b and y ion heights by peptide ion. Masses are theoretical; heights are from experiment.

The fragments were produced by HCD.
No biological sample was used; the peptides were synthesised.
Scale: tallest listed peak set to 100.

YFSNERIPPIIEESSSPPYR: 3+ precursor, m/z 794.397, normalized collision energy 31
pk 175.119 12.0 = y1
pk 266.648 12.0 = y4++
pk 311.139 14.0 = b2
pk 338.182 3.0 = y2
pk 398.171 2.0 = b3
pk 399.182 2.0 = b6++
pk 435.235 13.0 = y3
pk 455.725 4.0 = b7++
pk 504.251 28.0 = b8++
pk 532.288 100.0 = y4
pk 552.777 38.0 = b9++
pk 609.319 24.0 = b10++
pk 619.320 44.0 = y5
pk 641.257 1.0 = b5
pk 665.861 9.0 = b11++
pk 687.849 1.0 = y12++
pk 706.352 54.0 = y6
pk 730.383 10.0 = b12++
pk 736.375 25.0 = y13++
pk 793.384 81.0 = y7
pk 794.904 12.0 = b13++
pk 797.358 27.0 = b6
pk 870.968 3.0 = y15++
pk 910.442 46.0 = b7
pk 922.427 56.0 = y8
pk 935.489 3.0 = y16++
pk 992.510 4.0 = y17++
pk 1007.495 6.0 = b8
pk 1036.026 35.0 = y18++
pk 1051.469 53.0 = y9
pk 1104.547 2.0 = b9
pk 1109.561 4.0 = y19++
pk 1164.553 26.0 = y10
pk 1217.631 59.0 = b10
pk 1277.637 3.0 = y11
pk 1330.715 13.0 = b11
pk 1374.690 5.0 = y12
pk 1459.758 5.0 = b12
pk 1471.743 3.0 = y13
pk 1588.801 2.0 = b13

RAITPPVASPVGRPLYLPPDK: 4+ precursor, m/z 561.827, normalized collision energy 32
pk 147.113 12.0 = y1
pk 221.642 3.0 = b4++
pk 228.626 1.0 = y4++
pk 262.140 2.0 = y2
pk 270.169 59.0 = b5++
pk 318.695 42.0 = b6++
pk 341.230 6.0 = b3
pk 359.193 12.0 = y3
pk 368.229 10.0 = b7++
pk 403.748 16.0 = b8++
pk 442.277 100.0 = b4
pk 447.264 5.0 = b9++
pk 451.263 42.0 = y12+++
pk 456.245 92.0 = y4
pk 480.273 4.0 = y13+++
pk 539.330 6.0 = b5
pk 569.329 9.0 = y5
pk 578.330 15.0 = y10++
pk 601.677 12.0 = y17+++
pk 627.864 19.0 = y11++
pk 676.390 89.0 = y12++
pk 700.412 3.0 = b14++
pk 719.906 42.0 = y13++
pk 732.393 2.0 = y6
pk 735.451 39.0 = b7
pk 755.425 59.0 = y14++
pk 804.959 10.0 = y15++
pk 806.488 19.0 = b8
pk 845.477 2.0 = y7
pk 853.485 15.0 = y16++
pk 893.520 8.0 = b9
pk 942.529 5.0 = y8
pk 943.554 2.0 = b18++
pk 1155.652 3.0 = y10
pk 1254.720 1.0 = y11
pk 1351.773 1.0 = y12

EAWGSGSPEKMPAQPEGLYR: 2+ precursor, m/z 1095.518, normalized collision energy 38
pk 175.119 11.0 = y1
pk 201.087 3.0 = b2
pk 338.182 4.0 = y2
pk 387.166 2.0 = b3
pk 444.188 6.0 = b4
pk 451.266 1.0 = y3
pk 508.288 23.0 = y4
pk 531.220 1.0 = b5
pk 637.330 1.0 = y5
pk 675.273 2.0 = b7
pk 734.383 34.0 = y6
pk 758.385 5.0 = y13++
pk 862.442 6.0 = y7
pk 902.438 2.0 = y17++
pk 933.479 7.0 = y8
pk 995.478 1.0 = y18++
pk 1030.532 100.0 = y9
pk 1160.504 4.0 = b11
pk 1161.572 29.0 = y10
pk 1289.667 10.0 = y11
pk 1418.710 4.0 = y12
pk 1515.762 18.0 = y13

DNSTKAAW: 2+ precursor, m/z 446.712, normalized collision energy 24
pk 205.097 95.0 = y1
pk 230.077 60.0 = b2
pk 276.134 20.0 = y2
pk 317.109 8.0 = b3
pk 332.177 3.0 = y6++
pk 347.171 3.0 = y3
pk 389.198 4.0 = y7++
pk 418.157 1.0 = b4
pk 475.266 21.0 = y4
pk 546.252 3.0 = b5
pk 576.314 37.0 = y5
pk 617.289 10.0 = b6
pk 663.346 100.0 = y6
pk 688.326 40.0 = b7

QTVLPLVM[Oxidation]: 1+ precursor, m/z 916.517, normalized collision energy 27
pk 166.053 9.0 = y1
pk 230.114 4.0 = b2
pk 265.122 13.0 = y2
pk 329.182 12.0 = b3
pk 442.266 13.0 = b4
pk 475.258 100.0 = y4
pk 539.319 10.0 = b5
pk 588.343 16.0 = y5
pk 652.403 6.0 = b6
pk 751.471 11.0 = b7

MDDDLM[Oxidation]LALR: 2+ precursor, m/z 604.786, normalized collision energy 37
pk 175.119 84.2 = y1
pk 247.075 68.4 = b2
pk 288.203 38.6 = y2
pk 359.240 73.7 = y3
pk 362.102 24.6 = b3
pk 366.725 3.5 = y6++
pk 472.324 100.0 = y4
pk 477.129 31.6 = b4
pk 590.213 3.5 = b5
pk 619.360 63.1 = y5
pk 732.444 38.6 = y6
pk 737.248 1.8 = b6
pk 847.471 24.6 = y7
pk 962.498 42.1 = y8
pk 1077.525 45.6 = y9

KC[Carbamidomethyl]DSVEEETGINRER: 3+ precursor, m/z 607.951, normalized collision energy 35
pk 175.119 12.0 = y1
pk 289.133 4.0 = b2
pk 304.162 2.0 = y2
pk 372.709 2.0 = y6++
pk 404.160 3.0 = b3
pk 423.233 14.0 = y7++
pk 487.754 8.0 = y8++
pk 552.276 12.0 = y9++
pk 590.260 2.0 = b5
pk 616.797 12.0 = y10++
pk 666.331 9.0 = y11++
pk 709.847 50.0 = y12++
pk 719.303 2.0 = b6
pk 744.411 2.0 = y6
pk 767.361 52.0 = y13++
pk 824.368 1.0 = b14++
pk 845.459 2.0 = y7
pk 847.376 100.0 = y14++

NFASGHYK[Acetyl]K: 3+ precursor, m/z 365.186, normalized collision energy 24
pk 147.113 5.0 = y1
pk 262.119 3.0 = b2
pk 309.174 22.0 = y4++
pk 317.218 5.0 = y2
pk 337.685 21.0 = y5++
pk 381.201 100.0 = y6++
pk 416.719 54.0 = y7++
pk 480.282 18.0 = y3
pk 490.253 9.0 = y8++
pk 617.341 4.0 = y4
pk 674.362 7.0 = y5
pk 761.394 8.0 = y6
pk 832.431 2.0 = y7

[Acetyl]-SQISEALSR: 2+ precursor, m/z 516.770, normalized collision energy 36
pk 175.119 12.0 = y1
pk 258.108 12.0 = b2
pk 262.151 9.0 = y2
pk 371.193 6.0 = b3
pk 375.235 7.0 = y3
pk 446.272 22.0 = y4
pk 458.225 2.0 = b4
pk 575.315 19.0 = y5
pk 662.347 100.0 = y6
pk 775.431 35.0 = y7
pk 903.489 2.0 = y8

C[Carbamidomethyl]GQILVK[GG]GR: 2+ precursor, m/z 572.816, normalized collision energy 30
pk 175.119 4.0 = y1
pk 218.059 16.0 = b2
pk 232.140 20.0 = y2
pk 343.719 2.0 = y5++
pk 346.118 81.0 = b3
pk 457.250 2.0 = b7++
pk 459.202 19.0 = b4
pk 464.290 1.0 = y7++
pk 474.278 41.0 = y3
pk 492.801 1.0 = y8++
pk 572.286 6.0 = b5
pk 573.347 97.0 = y4
pk 671.354 3.0 = b6
pk 686.431 100.0 = y5
pk 799.515 55.0 = y6
pk 913.492 2.0 = b7
pk 927.573 13.0 = y7
pk 984.595 7.0 = y8